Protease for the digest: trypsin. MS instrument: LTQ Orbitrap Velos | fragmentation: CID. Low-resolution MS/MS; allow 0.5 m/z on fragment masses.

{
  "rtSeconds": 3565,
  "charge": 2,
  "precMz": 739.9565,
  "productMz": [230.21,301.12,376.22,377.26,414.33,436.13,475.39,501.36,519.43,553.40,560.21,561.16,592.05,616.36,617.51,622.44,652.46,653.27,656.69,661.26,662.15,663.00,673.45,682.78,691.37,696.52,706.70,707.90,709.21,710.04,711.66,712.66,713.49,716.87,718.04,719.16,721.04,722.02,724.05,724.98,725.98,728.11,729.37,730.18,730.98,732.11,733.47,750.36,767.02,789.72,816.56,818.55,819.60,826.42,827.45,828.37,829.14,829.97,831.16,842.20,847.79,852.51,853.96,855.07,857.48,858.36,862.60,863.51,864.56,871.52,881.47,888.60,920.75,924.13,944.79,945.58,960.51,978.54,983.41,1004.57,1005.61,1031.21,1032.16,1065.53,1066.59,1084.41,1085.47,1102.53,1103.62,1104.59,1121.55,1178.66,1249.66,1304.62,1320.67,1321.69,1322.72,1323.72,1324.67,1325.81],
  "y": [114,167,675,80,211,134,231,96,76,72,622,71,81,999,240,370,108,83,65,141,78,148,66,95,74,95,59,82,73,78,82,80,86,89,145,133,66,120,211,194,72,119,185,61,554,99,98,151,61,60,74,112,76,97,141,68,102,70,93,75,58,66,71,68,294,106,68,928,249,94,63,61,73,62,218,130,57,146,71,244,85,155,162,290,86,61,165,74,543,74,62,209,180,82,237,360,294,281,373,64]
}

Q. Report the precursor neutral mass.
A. From (m/z − 1.00728) × 2 we get 1477.898 Da.

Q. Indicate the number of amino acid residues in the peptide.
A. Residues: 9.

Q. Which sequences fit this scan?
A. (tmt)-ALSDLQFVK(tmt) (0.99)

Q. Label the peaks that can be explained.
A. 616.36 b4, 863.51 y5, 376.22 y1, 730.98 precursor-H2O^2, 1103.62 b8, 622.44 y3, 857.48 b6, 1065.53 y7, 864.56 y5 13C, 1004.57 b7, 617.51 b4 13C, 475.39 y2, 414.33 b2, 1178.66 y8, 729.37 b5, 301.12 b1, 750.36 y4, 978.54 y6, 858.36 b6 13C, 733.47 y4-NH3, 501.36 b3, 1066.59 y7 13C, 1005.61 b7 13C, 377.26 y1 13C, 1104.59 b8 13C, 730.18 b5 13C, 960.51 y6-H2O

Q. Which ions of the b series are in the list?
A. b1, b2, b3, b4, b5, b6, b7 and b8.